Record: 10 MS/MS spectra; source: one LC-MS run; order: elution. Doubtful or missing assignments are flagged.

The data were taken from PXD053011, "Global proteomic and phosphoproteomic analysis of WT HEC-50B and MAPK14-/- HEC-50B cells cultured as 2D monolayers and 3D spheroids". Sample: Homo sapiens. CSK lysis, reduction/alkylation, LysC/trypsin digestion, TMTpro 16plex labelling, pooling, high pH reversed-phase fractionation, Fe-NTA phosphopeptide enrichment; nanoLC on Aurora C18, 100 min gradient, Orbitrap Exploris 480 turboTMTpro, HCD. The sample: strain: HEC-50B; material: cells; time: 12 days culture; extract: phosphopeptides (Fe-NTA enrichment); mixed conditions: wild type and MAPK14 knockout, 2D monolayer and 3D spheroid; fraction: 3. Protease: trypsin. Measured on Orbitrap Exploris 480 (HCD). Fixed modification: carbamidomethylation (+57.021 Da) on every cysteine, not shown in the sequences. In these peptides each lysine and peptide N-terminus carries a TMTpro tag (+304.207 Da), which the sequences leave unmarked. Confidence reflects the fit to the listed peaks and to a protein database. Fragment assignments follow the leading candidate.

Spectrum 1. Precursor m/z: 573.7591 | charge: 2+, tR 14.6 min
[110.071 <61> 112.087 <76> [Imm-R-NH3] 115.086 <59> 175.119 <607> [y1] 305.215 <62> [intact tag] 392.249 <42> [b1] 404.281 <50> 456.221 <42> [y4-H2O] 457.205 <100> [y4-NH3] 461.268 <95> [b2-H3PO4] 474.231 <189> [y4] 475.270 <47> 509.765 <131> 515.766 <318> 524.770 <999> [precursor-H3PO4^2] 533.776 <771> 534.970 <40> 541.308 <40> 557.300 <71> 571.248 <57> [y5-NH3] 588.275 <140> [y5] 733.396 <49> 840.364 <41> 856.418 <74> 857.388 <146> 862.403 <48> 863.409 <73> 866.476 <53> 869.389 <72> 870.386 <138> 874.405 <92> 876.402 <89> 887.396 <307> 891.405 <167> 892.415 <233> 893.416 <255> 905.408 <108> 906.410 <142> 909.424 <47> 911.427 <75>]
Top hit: SS(+79.97)NPSDR
Reliability: good, 95%
Not ruled out: none
Modified residues: phosphorylation on S2 | Calculated monoisotopic mass: 1145.5039 Da | Explained intensity: 39%

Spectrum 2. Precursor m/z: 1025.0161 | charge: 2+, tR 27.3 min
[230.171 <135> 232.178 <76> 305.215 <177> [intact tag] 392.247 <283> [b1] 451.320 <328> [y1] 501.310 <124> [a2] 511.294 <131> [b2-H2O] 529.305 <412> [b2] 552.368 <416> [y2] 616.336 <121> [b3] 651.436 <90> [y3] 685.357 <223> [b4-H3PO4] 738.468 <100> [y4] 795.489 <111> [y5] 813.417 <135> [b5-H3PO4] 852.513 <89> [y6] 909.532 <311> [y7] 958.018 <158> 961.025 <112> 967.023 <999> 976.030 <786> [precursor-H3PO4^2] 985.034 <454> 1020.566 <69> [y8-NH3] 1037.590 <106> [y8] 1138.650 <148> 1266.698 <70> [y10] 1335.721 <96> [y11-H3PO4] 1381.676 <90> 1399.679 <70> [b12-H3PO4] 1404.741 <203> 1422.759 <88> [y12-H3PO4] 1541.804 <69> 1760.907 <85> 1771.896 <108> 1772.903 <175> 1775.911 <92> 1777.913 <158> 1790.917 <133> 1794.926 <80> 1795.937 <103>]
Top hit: SHSS(+79.97)QTQGGGSVTK
Reliability: firm, 98%
Not ruled out: none
Modified residues: phosphorylation on S4 | Calculated monoisotopic mass: 2048.0185 Da | Explained intensity: 56%

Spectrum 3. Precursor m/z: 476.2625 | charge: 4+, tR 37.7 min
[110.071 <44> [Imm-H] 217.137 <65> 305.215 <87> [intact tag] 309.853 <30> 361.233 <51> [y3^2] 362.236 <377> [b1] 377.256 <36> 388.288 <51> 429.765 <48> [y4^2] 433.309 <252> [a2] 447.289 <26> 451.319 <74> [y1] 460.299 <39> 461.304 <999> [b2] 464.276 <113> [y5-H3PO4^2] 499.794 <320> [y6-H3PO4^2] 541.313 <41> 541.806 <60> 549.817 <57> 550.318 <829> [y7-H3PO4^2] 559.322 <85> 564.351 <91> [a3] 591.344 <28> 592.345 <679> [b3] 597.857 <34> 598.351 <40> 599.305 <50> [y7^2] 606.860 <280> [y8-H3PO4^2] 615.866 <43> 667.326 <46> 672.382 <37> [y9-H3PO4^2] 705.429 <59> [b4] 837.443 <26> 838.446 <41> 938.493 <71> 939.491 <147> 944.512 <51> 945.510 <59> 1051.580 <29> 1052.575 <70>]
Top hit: GVMITAS(+79.97)HNRK
Reliability: firm, 99%
Not ruled out: none
Modified residues: phosphorylation on S7 | Calculated monoisotopic mass: 1901.0203 Da | Explained intensity: 79%

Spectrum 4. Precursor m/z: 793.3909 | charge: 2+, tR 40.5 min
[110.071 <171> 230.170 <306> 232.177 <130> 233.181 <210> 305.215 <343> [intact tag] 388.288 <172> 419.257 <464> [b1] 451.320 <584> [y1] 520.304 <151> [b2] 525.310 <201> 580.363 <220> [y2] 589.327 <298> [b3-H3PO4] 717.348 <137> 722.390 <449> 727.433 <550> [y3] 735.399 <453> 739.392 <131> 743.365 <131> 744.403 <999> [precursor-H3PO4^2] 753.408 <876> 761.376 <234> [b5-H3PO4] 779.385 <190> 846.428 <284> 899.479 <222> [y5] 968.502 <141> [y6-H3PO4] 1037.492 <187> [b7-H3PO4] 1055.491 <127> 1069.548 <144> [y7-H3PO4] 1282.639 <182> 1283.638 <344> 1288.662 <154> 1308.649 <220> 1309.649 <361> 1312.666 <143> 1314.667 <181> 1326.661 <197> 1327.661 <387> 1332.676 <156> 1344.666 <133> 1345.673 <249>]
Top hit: NTS(+79.97)GDFEK
Reliability: firm, 99%
Not ruled out: none
Modified residues: phosphorylation on S3 | Calculated monoisotopic mass: 1584.7682 Da | Explained intensity: 40%

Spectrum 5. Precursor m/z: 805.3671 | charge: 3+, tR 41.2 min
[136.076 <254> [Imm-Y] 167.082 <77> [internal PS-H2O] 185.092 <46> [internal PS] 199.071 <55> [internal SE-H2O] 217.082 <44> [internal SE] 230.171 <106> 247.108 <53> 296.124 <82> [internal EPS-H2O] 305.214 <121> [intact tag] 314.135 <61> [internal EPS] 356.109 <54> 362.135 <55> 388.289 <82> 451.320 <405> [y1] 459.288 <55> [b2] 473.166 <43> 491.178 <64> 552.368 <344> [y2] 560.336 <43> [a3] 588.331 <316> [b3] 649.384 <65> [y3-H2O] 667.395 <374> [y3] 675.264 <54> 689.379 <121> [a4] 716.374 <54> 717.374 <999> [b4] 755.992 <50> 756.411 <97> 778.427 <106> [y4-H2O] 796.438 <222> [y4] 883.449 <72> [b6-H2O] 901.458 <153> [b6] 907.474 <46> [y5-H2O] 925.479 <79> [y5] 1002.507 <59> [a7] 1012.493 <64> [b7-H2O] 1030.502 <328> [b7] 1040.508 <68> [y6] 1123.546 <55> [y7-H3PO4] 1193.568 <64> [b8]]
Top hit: PGEEPSEYT(+79.97)DEEDTK
Reliability: firm, 98%
Not ruled out: none
Modified residues: phosphorylation on T9 | Calculated monoisotopic mass: 2413.0707 Da | Explained intensity: 87%

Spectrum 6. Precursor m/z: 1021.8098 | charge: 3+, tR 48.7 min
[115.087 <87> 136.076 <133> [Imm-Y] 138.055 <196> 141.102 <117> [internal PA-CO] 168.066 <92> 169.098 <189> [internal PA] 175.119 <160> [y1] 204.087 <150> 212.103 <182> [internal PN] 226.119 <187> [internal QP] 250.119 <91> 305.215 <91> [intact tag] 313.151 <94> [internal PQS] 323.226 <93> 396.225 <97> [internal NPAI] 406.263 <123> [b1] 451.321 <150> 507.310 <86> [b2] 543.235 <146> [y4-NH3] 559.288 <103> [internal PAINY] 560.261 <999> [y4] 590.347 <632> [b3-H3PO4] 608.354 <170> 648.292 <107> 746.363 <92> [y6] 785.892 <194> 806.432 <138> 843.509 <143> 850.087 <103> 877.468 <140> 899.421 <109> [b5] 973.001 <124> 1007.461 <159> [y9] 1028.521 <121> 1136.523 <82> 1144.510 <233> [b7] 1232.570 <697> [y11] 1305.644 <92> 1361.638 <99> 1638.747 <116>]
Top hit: TTT(+79.97)PNMNPAINYQPQSSSSVPCQR selected as M+1
Reliability: good, 85%
Not ruled out: none
Modified residues: phosphorylation on T3 | Calculated monoisotopic mass: 3061.3959 Da | Explained intensity: 65%

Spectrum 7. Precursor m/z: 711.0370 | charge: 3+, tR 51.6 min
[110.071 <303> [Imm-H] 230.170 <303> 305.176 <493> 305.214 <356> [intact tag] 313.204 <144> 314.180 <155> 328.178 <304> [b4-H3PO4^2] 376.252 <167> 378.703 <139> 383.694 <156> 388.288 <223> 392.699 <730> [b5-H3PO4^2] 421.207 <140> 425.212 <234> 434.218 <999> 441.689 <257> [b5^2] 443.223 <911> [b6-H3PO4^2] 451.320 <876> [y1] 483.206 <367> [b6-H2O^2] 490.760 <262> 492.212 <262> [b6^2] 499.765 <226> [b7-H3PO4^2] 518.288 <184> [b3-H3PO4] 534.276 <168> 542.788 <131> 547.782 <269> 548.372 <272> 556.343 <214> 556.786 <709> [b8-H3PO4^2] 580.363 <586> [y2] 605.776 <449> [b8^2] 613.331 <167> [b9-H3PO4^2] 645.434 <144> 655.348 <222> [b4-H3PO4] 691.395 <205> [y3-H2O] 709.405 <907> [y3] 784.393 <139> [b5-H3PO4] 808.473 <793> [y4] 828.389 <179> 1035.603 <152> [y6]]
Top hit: GSS(+79.97)HETLNIVEEK
Reliability: tentative, 60%
Not ruled out: GS(+79.97)SHETLNIVEEK, tentative, 40%

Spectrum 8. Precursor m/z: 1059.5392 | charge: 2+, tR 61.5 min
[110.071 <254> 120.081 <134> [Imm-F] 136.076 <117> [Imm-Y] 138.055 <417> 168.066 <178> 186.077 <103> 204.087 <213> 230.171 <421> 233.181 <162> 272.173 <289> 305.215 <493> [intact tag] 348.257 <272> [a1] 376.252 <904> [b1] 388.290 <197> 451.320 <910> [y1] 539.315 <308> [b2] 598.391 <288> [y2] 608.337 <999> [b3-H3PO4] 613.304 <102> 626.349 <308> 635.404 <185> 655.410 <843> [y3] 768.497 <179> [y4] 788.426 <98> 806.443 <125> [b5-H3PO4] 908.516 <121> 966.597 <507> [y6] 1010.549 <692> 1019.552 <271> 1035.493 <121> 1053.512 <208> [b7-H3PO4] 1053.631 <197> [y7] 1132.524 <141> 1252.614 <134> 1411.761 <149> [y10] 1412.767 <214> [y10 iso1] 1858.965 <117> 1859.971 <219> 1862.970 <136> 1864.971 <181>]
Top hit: AYS(+79.97)PTCSPTLGFK selected as M+1
Reliability: good, 90%
Not ruled out: AYSPT(+79.97)CSPTLGFK selected as M+1, speculative, 5%
Modified residues: phosphorylation on S3 | Calculated monoisotopic mass: 2116.0561 Da | Explained intensity: 57%

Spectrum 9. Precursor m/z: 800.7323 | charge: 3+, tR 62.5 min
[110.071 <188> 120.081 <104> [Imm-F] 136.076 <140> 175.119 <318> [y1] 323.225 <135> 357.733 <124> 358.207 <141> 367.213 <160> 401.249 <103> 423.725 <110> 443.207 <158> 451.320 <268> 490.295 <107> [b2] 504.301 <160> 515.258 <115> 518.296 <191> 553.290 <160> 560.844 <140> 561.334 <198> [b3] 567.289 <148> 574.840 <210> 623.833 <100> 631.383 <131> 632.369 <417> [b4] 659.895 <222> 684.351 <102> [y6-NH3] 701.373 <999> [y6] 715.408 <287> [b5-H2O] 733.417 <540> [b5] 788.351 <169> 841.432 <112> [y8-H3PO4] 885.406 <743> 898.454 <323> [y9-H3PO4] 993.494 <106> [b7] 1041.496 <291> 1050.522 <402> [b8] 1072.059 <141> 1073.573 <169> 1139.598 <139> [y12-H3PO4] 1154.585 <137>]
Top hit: GQAATMEGIGAIGGT(+79.97)PPAFNR
Reliability: firm, 99%
Not ruled out: none
Modified residues: phosphorylation on T15 | Calculated monoisotopic mass: 2399.1629 Da | Explained intensity: 47%

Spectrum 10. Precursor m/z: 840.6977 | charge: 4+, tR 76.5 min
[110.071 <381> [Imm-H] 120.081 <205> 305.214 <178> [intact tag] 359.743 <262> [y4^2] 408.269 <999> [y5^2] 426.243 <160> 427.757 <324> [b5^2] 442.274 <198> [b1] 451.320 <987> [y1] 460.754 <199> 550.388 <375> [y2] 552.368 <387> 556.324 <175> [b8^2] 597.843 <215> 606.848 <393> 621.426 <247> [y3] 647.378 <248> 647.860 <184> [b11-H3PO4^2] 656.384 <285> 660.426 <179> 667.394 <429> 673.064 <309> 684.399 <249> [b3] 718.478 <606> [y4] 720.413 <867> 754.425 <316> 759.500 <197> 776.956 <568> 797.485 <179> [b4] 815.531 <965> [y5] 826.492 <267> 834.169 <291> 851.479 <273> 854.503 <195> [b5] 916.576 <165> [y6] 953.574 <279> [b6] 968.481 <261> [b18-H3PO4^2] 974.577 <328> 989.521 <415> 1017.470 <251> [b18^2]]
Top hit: HIELGVTGGGS(+79.97)PEN(+0.98)GDGALLAITPPAVK
Reliability: good, 90%
Not ruled out: none
Modified residues: phosphorylation on S11 and deamidation on N14 | Calculated monoisotopic mass: 3358.7671 Da | Explained intensity: 53%